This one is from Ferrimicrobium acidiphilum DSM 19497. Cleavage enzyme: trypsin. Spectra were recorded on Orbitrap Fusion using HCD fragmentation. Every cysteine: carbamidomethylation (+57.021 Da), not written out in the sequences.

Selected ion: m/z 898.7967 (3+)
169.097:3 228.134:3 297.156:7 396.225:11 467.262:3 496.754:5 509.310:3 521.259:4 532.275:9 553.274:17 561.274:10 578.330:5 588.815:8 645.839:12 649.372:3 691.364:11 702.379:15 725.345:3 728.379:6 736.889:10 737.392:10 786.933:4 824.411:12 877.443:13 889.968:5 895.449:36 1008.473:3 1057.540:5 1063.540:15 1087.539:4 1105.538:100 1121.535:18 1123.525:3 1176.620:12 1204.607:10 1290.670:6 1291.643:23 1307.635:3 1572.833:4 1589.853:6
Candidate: NGIAHTMVAPALNLSVPMWGLSGTEK (confidence 0.99)
PTMs: none | Precursor error: +0.5 ppm | Cleavages seen: 13 of 25 | From protein: Uncharacterized protein (FEAC_24950, A0A0D8FU75) | Organism: Ferrimicrobium acidiphilum | Precursor neutral mass: 2693.368 Da | Stretches of unproven order: N1-M7, P17-M18, G20-L21, S22-K26
Ions assigned:
y5+: 521.259
y7+: 691.364
y8+: 877.443
y10+: 1105.538
y10++: 553.274
y11+: 1204.607
y12+: 1291.643
b7+: 725.345
b8+: 824.411
b9+: 895.449
b10++: 496.754
b11+: 1063.540
b11++: 532.275
b12+: 1176.620
b12++: 588.815
b13+: 1290.670
b13++: 645.839
b14++: 702.379
b16+: 1589.853
b15-H2O++: 736.889
b16-NH3+: 1572.833
internal AP: 169.097
internal LN: 228.134
internal PALN: 396.225
internal PALNL: 509.310
b15-H2O++ isotope: 737.392